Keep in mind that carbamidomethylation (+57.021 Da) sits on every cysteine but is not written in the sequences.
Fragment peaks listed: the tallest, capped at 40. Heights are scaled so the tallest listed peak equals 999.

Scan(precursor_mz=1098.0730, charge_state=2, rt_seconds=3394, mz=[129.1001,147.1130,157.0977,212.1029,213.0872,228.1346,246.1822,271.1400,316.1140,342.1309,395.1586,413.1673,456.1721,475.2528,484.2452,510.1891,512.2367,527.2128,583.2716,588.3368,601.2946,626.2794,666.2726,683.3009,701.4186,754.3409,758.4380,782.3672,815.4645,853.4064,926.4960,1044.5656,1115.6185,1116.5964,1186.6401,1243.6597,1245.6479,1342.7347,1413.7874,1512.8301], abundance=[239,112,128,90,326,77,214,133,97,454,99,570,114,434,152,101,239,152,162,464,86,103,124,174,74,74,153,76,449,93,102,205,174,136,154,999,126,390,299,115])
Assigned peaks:
ion	m/z
a2	129.1001
y1	147.1130
b2	157.0977
int(NP)	212.1029
int(PD)	213.0872
int(AVG)	228.1346
y2	246.1822
b3	271.1400
int(DEA)	316.1140
int(PDE)	342.1309
int(PDEA)	413.1673
int(NPDE)	456.1721
y5	475.2528
int(PDEAV)	512.2367
int(PDEAVA)	583.2716
y6	588.3368
b7-NH3	666.2726
b7	683.3009
y7	701.4186
y8	758.4380
b8	782.3672
y9	815.4645
b9	853.4064
y10-NH3	926.4960
y11	1044.5656
y12	1115.6185
y13	1186.6401
y14	1243.6597
y15	1342.7347
y16	1413.7874
y17	1512.8301
What it could be:
* GVNPDEAVAVGAATQGGILGGDVK 0.99
Modifications: none
Calculated mass: 2194.1230 Da
Order taken from the database: G1-V2, P4-A7, T14-Q15, G20-D22

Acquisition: Conditions of this sample: material: cell pellet. Proteolysis was carried out with trypsin. The instrument used was Q Exactive.